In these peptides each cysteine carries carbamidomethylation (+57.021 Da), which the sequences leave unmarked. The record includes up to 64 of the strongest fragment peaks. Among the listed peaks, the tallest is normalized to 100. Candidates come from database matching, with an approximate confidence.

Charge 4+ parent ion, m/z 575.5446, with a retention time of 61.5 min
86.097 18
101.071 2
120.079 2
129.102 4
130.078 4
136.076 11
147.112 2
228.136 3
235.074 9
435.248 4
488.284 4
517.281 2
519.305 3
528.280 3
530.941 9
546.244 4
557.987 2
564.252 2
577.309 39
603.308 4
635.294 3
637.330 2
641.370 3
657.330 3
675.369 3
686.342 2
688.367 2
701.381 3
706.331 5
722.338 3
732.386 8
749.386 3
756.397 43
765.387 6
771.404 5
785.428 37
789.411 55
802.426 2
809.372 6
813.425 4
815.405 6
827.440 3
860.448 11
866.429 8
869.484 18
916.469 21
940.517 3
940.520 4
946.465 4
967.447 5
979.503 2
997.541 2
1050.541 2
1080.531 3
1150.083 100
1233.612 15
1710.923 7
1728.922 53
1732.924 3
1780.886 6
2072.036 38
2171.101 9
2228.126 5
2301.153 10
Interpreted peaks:
y1 +K: 147.112
y4 +NLN: 488.284
y5 +D: 603.308
y8 +SNY: 967.447
y9 +L: 1080.531
y15: 1780.886
y17 +YQ: 2072.036
y18 +V: 2171.101
y19 +G: 2228.126
b3 +AGV: 228.136
y1-H2O: 129.102
y16-NH3^2: 946.465
b13-H2O^2: 701.381
a2: 101.071
precursor^2: 1150.083
imm(L/I): 86.097
imm(Y): 136.076
Hits: {"AGVYQELDKSKLSNYDNLNK": "90%"}
Modified residues: none
Bond coverage: 9 of 19
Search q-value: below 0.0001
Neutral mass: 2298.149 Da

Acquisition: organism=Pseudomonas fluorescens. Cultures grown 24 h in BHI broth, pelleted; whole-cell lysates urea-denatured, cysteines alkylated with iodoacetamide, trypsin digested; nanoLC-MS/MS on TripleTOF 6600 with information-dependent acquisition, ProteinPilot search against UniProt P. fluorescens. Experimental condition: material: cells; medium: BHI broth; time: 24 h growth; extract: whole-cell lysate, tryptic digest. Proteins were subjected to digestion with trypsin. Instrument for these spectra: TripleTOF 6600.